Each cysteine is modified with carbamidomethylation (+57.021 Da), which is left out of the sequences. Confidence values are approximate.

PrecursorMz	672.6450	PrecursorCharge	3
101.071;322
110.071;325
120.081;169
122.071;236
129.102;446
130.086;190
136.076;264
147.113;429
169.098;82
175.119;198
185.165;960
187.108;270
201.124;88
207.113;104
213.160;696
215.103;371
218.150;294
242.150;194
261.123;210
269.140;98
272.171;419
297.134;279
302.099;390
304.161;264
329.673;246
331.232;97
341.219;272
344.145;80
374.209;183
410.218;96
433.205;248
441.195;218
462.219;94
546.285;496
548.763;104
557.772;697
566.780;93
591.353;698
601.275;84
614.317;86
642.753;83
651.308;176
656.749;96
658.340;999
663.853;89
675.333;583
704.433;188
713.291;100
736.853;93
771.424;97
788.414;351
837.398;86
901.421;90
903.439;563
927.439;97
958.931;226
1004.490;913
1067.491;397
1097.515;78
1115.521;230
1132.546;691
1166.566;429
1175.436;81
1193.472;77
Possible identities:
1. VDEAEHSMEM(+15.99)HLPYLAK | low
2. VDEAEHSM(+15.99)EMHLPYLAK | low
Precursor neutral mass: 2014.913 Da
Labelled peaks under the best match:
  147.113 y1
  218.150 y2
  331.232 y3
  591.353 y5
  704.433 y6
  736.853 y12^2
  901.421 y15^2
  601.275 y15^3
  958.931 y16^2
  215.103 b2
  344.145 b3
  1175.436 b10
  656.749 b11^2
  713.291 b12^2
  129.102 y1-H2O
  130.086 y1-NH3
  201.124 y2-NH3
  187.108 a2
  651.308 precursor-CH4SO^3
  374.209 int(LPY)
  110.071 Imm-H
  136.076 Imm-Y
Probable co-eluting peptide: VLQTDIELEER (2+, m/z 672.85): y1 175.119, b2 213.160, y2 304.161, b3 341.219, y3 433.205, y4 546.285, y5 675.333, y6 788.414, y7 903.439, y8 1004.490, y9 1132.546

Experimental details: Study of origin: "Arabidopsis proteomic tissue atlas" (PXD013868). Organism(s): Arabidopsis thaliana. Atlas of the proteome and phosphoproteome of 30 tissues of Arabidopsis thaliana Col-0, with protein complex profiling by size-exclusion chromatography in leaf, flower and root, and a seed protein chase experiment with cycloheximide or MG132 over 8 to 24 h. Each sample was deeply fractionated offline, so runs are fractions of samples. Conditions of this sample: strain: Columbia-0; genotype: wild type. The peptides result from digestion with trypsin. Data were collected with HCD fragmentation on Q Exactive HF.